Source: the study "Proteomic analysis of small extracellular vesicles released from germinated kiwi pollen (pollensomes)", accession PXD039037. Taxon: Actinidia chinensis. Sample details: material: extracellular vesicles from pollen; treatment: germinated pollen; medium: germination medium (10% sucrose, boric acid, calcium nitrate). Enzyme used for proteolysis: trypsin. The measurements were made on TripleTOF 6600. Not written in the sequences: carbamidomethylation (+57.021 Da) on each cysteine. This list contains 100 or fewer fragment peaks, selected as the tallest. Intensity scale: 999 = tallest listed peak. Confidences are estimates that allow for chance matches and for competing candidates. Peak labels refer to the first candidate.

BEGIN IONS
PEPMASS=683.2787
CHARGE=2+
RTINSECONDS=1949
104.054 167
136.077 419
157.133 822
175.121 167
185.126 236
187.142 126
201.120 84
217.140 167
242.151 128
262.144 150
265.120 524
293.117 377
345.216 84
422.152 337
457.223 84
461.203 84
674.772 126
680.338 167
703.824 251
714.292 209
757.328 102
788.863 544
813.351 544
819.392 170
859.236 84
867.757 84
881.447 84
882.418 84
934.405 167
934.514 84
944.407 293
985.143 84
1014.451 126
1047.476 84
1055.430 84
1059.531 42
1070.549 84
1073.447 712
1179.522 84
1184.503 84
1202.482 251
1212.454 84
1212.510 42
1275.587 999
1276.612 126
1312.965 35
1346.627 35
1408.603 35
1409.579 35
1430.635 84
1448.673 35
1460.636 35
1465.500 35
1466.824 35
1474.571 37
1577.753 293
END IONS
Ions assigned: y5+ = 714.292; y6+ +V = 813.351; y7+ +M = 944.407; y8+ +E = 1073.447; y9+ +E = 1202.482; b2+ +YE = 293.117; b3+ +E = 422.152; y8-H2O+ = 1055.430; a2+ = 265.120; p-NH3++ = 674.772; immonium M = 104.054; immonium Y = 136.077
Putative peptide: YEEMVCFMEK - almost certain, 99%
Mods: only the fixed ones
Formula: C59H88N12O19S3
Calculated mass: 1364.5451 Da
Intensity explained: 38%
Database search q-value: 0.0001
Measured neutral mass: 1364.543 Da
Residues whose order the peaks leave open: C6-K10